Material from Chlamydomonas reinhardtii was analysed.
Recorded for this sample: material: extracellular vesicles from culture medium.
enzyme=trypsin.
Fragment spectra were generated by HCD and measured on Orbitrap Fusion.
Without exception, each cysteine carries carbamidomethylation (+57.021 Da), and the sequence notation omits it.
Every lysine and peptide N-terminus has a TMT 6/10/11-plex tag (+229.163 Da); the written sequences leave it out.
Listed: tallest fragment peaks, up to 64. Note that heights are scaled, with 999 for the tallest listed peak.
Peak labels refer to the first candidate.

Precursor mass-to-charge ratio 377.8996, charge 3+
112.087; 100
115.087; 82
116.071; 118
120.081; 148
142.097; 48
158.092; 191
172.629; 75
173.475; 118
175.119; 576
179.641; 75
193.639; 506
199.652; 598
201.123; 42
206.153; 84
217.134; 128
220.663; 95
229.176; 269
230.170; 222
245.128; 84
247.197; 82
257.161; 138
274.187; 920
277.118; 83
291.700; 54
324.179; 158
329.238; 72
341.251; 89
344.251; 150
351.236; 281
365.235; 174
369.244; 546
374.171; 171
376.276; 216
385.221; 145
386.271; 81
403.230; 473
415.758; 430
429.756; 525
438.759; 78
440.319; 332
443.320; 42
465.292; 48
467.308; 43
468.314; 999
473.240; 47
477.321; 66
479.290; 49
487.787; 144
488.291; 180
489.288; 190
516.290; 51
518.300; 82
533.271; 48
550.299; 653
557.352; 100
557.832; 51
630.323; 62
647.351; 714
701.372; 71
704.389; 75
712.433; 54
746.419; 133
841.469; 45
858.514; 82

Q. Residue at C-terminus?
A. The residue is arginine (R).

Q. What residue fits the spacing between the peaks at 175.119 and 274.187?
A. With a residue mass of 99.068, valine (V) matches the gap of 99.068.

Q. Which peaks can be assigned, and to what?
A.
112.09 → R-NH3 immonium
120.08 → F immonium
158.09 → y1-NH3
175.12 → y1
193.64 → b1(2+)
217.13 → int(PF-CO)
230.17 → cleaved tag
245.13 → int(PF)
257.16 → y2-NH3
274.19 → y2
277.12 → int(FE)
291.70 → b3(2+)
324.18 → y5(2+)
365.24 → b4(2+)
374.17 → int(PFE)
385.22 → y3-H2O
386.27 → b1
403.23 → y3
429.76 → b5(2+)
468.31 → b2-NH3
473.24 → int(VPFE)
479.29 → b6(2+)
533.27 → y4-NH3
550.30 → y4
630.32 → y5-NH3
647.35 → y5
712.43 → b4-NH3
746.42 → y6
841.47 → b5-NH3

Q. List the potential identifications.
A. RVPFEVR (very high, 99%)

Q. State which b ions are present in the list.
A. b1, b3, b4, b5 and b6.

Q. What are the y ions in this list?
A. y1, y2, y3, y4, y5 and y6.